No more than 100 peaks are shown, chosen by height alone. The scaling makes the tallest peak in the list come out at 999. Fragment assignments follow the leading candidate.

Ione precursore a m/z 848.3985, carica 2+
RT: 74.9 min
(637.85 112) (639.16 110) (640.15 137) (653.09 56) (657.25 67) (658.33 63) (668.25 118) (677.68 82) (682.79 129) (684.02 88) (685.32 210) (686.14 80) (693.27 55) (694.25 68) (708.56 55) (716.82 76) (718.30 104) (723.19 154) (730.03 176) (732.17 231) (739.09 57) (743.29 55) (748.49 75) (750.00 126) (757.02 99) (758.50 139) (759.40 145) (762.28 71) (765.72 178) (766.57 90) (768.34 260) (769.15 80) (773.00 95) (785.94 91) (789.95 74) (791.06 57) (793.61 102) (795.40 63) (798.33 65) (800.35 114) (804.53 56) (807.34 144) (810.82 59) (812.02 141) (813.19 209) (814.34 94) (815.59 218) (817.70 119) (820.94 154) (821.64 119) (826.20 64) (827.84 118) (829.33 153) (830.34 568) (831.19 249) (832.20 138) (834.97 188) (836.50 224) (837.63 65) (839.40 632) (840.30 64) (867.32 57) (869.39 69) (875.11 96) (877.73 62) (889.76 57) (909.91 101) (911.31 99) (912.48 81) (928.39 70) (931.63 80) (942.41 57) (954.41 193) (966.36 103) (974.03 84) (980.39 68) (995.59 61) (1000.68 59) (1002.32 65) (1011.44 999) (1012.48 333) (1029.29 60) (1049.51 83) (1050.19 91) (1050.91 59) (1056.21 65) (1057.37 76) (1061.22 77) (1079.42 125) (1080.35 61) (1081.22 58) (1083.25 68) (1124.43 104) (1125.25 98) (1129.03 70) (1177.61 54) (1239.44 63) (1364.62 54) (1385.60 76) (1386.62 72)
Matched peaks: 639.16 is y5; 768.34 is y6; 867.32 is y7; 954.41 is y8; 1011.44 is y9; 1124.43 is y10; 1385.60 is y12; 693.27 is y12 2+; 685.32 is b5; 829.33 is b7; 928.39 is b8; 668.25 is b5-NH3; 657.25 is a5; 839.40 is precursor-H2O 2+; 686.14 is b5 M+1; 769.15 is y6 M+1; 1012.48 is y9 M+1; 1386.62 is y12 M+1
Peptide: YFFNIGSVESFEEK (high)
Calculated monoisotopic mass: 1694.7828 Da; Precursor error: -0.2 ppm; Cleavages seen: 7 of 13; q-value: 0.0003; Residues whose order the peaks leave open: Y1-F2, F3-N4, S10-K14

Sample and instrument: The peptides result from digestion with trypsin. Acquired with CID fragmentation. The fragment scans are low resolution (about ±0.5 m/z).